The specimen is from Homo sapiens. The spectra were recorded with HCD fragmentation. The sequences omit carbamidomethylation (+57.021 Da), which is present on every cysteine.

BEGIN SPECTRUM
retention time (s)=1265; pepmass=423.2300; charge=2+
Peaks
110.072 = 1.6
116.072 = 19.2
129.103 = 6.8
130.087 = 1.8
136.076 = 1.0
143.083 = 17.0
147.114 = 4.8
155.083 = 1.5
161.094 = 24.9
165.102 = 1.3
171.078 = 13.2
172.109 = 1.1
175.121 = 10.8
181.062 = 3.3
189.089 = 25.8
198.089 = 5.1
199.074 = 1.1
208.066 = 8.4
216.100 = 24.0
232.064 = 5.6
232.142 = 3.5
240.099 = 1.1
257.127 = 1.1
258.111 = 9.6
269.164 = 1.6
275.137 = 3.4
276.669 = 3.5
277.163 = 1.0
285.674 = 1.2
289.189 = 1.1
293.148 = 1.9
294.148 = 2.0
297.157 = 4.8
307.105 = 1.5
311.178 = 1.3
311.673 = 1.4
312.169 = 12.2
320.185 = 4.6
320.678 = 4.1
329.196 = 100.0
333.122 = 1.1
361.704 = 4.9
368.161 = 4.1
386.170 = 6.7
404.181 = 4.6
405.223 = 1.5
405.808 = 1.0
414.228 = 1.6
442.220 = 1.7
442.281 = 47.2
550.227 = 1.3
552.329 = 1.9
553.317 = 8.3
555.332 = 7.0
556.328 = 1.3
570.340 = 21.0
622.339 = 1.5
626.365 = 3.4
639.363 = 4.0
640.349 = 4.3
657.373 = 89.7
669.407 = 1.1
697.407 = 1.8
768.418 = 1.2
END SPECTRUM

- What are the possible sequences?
  STSQIPGR, confident, 99%

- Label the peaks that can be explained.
  175.121 y1, 232.142 y2, 329.196 y3, 442.281 y4, 570.340 y5, 285.674 y5^2, 657.373 y6, 189.089 b2, 404.181 b4, 312.169 y3-NH3, 553.317 y5-NH3, 277.163 y5-NH3^2, 639.363 y6-H2O, 640.349 y6-NH3, 320.185 y6-H2O^2, 320.678 y6-NH3^2, 171.078 b2-H2O, 258.111 b3-H2O, 386.170 b4-H2O, 161.094 a2, 414.228 parent-H2O^2, 155.083 PG internal, 198.089 SQ-H2O internal, 216.100 SQ internal